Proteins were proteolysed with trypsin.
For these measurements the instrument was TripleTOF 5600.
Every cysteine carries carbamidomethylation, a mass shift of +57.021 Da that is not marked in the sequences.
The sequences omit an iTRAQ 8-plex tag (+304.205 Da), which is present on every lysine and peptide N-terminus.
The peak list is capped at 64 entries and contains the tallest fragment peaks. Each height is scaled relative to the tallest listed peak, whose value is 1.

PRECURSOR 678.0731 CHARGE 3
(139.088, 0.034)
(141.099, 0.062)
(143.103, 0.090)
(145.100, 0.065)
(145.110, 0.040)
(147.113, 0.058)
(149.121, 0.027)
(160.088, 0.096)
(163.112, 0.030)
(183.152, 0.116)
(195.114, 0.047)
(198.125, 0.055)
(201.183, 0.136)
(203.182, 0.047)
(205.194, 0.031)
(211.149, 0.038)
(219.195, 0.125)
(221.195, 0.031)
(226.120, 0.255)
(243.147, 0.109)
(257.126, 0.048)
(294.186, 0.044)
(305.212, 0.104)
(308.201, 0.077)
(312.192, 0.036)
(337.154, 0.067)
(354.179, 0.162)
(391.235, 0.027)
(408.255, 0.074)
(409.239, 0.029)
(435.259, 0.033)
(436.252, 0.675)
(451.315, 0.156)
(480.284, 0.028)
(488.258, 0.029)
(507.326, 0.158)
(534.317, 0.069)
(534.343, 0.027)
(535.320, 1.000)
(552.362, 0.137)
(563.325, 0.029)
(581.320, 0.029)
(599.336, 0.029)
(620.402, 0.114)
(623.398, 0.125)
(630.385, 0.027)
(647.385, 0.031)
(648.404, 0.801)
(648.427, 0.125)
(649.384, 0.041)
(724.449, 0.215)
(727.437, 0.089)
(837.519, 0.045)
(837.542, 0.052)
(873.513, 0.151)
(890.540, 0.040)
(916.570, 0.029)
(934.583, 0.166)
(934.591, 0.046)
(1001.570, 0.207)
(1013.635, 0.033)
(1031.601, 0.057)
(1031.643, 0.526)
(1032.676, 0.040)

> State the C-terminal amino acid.
It is lysine (K).

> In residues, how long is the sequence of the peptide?
Residue count: 13.

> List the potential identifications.
MVIPQQPPLTATK, very strong, 99%

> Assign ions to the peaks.
int PP = 195.11, int PQ-CO = 198.13, int PQ = 226.12, tag ion = 305.21, int PLT = 312.19, int PQQ = 354.18, a1 = 408.26, b1 = 436.25, y1 = 451.32, int PPLTA = 480.28, a2 = 507.33, b2 = 535.32, y2 = 552.36, a3 = 620.40, y3 = 623.40, b3-H2O = 630.39, b3 = 648.40, y4 = 724.45, b4-H2O = 727.44, y5 = 837.54, b5 = 873.51, y6-H2O = 916.57, y6 = 934.59, b6 = 1001.57, y7-H2O = 1013.64, y7 = 1031.64

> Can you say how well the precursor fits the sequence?
m/z (calc) = 678.0743; error = -1.8 ppm.

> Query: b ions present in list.
b1, b2, b3, b5 and b6.

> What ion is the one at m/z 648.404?
Peak m/z 648.404 -> b3: the first 3 residues (MVI), charge 1+.

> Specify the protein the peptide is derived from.
Lipoma-preferred partner homolog (Lpp, Q8BFW7), residues 165 to 177.